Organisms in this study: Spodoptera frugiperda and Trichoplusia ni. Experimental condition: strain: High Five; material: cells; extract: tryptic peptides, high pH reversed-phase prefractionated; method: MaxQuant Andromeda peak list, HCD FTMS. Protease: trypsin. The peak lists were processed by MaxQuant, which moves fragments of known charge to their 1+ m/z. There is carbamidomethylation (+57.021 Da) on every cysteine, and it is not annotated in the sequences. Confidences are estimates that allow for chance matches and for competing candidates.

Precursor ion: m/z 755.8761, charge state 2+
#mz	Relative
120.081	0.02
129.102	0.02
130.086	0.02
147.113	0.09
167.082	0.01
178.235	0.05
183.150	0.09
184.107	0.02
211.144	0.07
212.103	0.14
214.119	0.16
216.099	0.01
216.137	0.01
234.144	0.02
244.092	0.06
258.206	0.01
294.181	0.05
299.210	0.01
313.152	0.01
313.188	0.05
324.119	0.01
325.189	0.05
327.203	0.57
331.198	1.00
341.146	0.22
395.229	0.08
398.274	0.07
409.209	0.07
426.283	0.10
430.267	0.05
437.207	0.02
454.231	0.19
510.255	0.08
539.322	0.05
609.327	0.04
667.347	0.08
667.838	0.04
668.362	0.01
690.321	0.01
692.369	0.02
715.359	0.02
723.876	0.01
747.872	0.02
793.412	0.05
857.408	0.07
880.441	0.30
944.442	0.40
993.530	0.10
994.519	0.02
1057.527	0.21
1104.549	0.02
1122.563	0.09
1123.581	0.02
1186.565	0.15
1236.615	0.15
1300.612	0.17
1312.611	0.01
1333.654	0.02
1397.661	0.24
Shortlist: {"LPNEISTM[+15.9949]VDTFK": 0.99}
Modifications: oxidation on M8
Theoretical neutral mass: 1509.7385 Da
Explained intensity: 52%
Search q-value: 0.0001
Residues the ladder does not order: T7-M8
Ion assignments: F immonium (120.08), y1-H2O (129.10), y1-NH3 (130.09), y1 (147.11), a2 (183.15), b2 (211.14), y2 (294.18), b3 (325.19), internal PNE (341.15), y3 (395.23), b4-NH3 (437.21), b4 (454.23), y4 (510.26), y5 (609.33), p-CH4SO²⁺ (723.88), y7-CH4SO (793.41), y7 (857.41), y8-CH4SO (880.44), y8 (944.44), y9-CH4SO (993.53), y9 (1057.53), y10-CH4SO (1122.56), y10 (1186.57), y11-CH4SO (1236.62), y11 (1300.61), y12 (1397.66)